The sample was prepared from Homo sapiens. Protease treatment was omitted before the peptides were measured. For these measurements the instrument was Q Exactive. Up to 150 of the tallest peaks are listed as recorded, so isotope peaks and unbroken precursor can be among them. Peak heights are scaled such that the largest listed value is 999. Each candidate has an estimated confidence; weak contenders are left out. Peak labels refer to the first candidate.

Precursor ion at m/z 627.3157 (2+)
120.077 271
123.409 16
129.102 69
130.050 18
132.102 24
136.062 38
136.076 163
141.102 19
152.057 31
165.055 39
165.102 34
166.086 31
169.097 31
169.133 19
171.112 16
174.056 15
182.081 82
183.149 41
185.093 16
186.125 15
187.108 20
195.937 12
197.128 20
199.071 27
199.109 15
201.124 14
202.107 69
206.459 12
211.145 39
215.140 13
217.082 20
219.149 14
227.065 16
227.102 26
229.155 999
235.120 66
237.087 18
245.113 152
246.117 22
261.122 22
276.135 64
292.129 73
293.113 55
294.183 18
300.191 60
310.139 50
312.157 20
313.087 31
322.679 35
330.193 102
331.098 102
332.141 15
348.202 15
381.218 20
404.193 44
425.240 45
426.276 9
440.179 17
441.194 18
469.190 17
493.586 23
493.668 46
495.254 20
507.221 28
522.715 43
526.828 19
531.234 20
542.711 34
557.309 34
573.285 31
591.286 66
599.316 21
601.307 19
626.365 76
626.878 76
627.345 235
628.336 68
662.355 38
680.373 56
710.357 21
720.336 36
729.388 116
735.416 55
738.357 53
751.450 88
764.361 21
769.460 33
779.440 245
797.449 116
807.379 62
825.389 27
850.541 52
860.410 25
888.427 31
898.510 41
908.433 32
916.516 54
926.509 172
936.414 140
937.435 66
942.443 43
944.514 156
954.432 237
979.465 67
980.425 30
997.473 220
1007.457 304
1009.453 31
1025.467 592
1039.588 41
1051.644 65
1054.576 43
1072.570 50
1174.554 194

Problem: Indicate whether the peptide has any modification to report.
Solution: No, none to report.

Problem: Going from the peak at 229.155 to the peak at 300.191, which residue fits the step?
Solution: The step is 71.036; alanine (A) has residue mass 71.037 and matches it.

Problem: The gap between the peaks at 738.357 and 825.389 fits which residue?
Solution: A gap of 87.032 fits serine (S), residue mass 87.032.

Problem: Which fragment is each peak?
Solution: y1 +L (132.10) | y2 +P (229.16) | y3 +A (300.19) | b2 +HP (235.12) | b3 +L (348.20) | b6 +GGE (591.29) | b7 +F (738.36) | b8 +S (825.39) | b9 +E (954.43) | b10 +A (1025.47) | y2-H2O (211.15) | b3-H2O (330.19) | b8-H2O (807.38) | b8-H2O++ (404.19) | b9-H2O (936.41) | b10-H2O (1007.46) | a7 (710.36) | a10 (997.47)

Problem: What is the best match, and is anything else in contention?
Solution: HPLGGEFSEAPL
Est. probability: 0.99

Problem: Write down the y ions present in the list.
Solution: y1, y2 and y3.

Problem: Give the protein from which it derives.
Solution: Histone-lysine N-methyltransferase 2C (KMT2C, Q8NEZ4), residues 2651 to 2662.

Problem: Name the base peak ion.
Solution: Peak m/z 229.155 -> y2: the last 2 residues (PL), charge 1+.

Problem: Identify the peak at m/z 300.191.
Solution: m/z: 300.191 | Ion: y3 | Description: the last 3 residues (APL), charge 1+